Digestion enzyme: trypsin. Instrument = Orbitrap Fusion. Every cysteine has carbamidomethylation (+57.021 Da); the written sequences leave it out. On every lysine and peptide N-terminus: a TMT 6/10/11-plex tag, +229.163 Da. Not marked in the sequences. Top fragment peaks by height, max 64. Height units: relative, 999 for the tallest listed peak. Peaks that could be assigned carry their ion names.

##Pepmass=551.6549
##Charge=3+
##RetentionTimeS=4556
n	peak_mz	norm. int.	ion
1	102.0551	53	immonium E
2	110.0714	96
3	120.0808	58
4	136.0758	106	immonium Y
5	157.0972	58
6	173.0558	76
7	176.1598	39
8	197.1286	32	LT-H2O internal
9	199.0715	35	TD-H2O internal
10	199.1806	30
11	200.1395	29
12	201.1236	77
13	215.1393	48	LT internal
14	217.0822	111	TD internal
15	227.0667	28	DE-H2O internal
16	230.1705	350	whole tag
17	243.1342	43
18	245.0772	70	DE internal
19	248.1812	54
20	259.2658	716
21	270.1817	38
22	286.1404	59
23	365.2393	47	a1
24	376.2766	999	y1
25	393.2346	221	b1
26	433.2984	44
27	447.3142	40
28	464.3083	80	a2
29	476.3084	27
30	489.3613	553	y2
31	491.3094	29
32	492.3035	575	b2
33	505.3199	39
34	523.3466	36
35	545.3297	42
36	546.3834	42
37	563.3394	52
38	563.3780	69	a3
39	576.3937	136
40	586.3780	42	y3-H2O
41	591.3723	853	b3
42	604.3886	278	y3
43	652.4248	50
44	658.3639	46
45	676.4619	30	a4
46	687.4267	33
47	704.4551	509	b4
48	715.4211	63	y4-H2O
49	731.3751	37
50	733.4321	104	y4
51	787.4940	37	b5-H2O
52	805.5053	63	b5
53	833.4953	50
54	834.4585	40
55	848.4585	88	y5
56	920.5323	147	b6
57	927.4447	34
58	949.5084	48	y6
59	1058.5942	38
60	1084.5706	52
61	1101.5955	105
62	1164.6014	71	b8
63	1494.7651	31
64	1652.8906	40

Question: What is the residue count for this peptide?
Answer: Residues: 10.

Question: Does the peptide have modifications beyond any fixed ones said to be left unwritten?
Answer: No modifications to list.

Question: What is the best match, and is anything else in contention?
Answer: YVVLTDEDLK
Match confidence: 99%

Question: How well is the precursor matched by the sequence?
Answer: We calculate m/z 551.6552, so the error is -0.6 ppm.

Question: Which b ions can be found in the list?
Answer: b1, b2, b3, b4, b5, b6 and b8.